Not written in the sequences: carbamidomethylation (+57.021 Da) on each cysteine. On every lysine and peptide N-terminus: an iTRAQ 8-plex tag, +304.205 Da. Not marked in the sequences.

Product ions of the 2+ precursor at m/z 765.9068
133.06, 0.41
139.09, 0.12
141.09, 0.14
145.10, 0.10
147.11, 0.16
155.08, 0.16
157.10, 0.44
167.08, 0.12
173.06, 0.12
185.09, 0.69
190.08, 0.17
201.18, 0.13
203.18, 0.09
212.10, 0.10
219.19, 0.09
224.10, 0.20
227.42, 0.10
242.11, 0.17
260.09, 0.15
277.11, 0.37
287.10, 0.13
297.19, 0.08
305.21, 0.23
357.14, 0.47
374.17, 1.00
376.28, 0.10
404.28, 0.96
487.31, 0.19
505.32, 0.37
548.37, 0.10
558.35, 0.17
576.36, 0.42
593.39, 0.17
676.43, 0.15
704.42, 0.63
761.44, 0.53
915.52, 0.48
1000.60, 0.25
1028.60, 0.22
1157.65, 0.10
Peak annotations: y1 +N at 133.06, y2 +G at 190.08, y3 +S at 277.11, y4 +P at 374.17, b1 +V at 404.28, b2 +T at 505.32, b3 +A at 576.36, b4 +Q at 704.42, b5 +G at 761.44, b7 +PG at 915.52, b8 +L at 1028.60, b9 +E at 1157.65, y2-NH3 at 173.06, y3-NH3 at 260.09, y4-NH3 at 357.14, b2-H2O at 487.31, b3-H2O at 558.35, a1 at 376.28, a3 at 548.37, a4 at 676.43, int GP at 155.08, int PS-CO at 157.10, int PS-H2O at 167.08, int PS at 185.09, int GPG at 212.10, int PSG-H2O at 224.10, int PSG at 242.11
Suggested sequence: VTAQGPGLEPSGN (99%)
Modifications: only the fixed ones
Monoisotopic mass: 1529.7992 Da
Mass error: -0.1 ppm
Explained intensity: 83%
Cleavages seen: 11 of 12
Termini: one end was not made by the enzyme
Residues whose order the peaks leave open: P6-G7

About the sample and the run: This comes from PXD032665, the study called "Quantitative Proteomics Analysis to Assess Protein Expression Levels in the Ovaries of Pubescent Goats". Taxon: Capra hircus. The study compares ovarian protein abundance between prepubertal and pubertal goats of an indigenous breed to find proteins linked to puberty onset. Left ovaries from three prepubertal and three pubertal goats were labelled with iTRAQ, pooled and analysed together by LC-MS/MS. The digest was prepared with trypsin. The peptides were measured on Q Exactive HF.